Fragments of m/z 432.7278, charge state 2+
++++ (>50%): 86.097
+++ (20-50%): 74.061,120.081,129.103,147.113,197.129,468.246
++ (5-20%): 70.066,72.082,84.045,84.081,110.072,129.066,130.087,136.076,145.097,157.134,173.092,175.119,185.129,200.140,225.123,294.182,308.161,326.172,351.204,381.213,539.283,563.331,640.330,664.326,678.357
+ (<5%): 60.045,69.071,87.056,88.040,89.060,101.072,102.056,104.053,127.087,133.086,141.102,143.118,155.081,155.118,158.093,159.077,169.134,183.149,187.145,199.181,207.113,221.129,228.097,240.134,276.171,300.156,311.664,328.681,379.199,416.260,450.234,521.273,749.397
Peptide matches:
- (pyro)-QITASSFK | 99%
Mods: cyclisation to pyroglutamate on the N-terminus
Calculated monoisotopic mass: 863.4389 Da
Error: +2.5 ppm
Intensity explained: 74%
Bonds covered: 6 of 7
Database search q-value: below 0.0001
Organism: Mus musculus
Order not fixed by the main ion series: Q1-I2
Fragment annotation:
mz,ion
60.05,Imm-S
74.06,Imm-T
84.05,a1
84.08,Imm-K-NH3
86.10,Imm-L/I
101.07,Imm-Q
120.08,Imm-F
129.10,y1-H2O
130.09,y1-NH3
145.10,int(TA-CO)
147.11,y1
155.08,int(TA-H2O)
159.08,int(AS)
173.09,int(TA)
197.13,a2
207.11,b2-H2O
225.12,b2
276.17,y2-H2O
294.18,y2
308.16,b3-H2O
311.66,y6-H2O^2
326.17,b3
379.20,b4-H2O
381.21,y3
450.23,y4-H2O
468.25,y4
521.27,y5-H2O
539.28,y5
640.33,y6

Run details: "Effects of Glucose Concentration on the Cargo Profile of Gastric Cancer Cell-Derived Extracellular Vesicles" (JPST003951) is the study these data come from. Organism of origin: Mus musculus. Experimental condition: strain: GAN-KP gastric cancer cells; material: extracellular vesicles from conditioned medium. The proteins had been digested by trypsin. For these measurements the instrument was Q Exactive.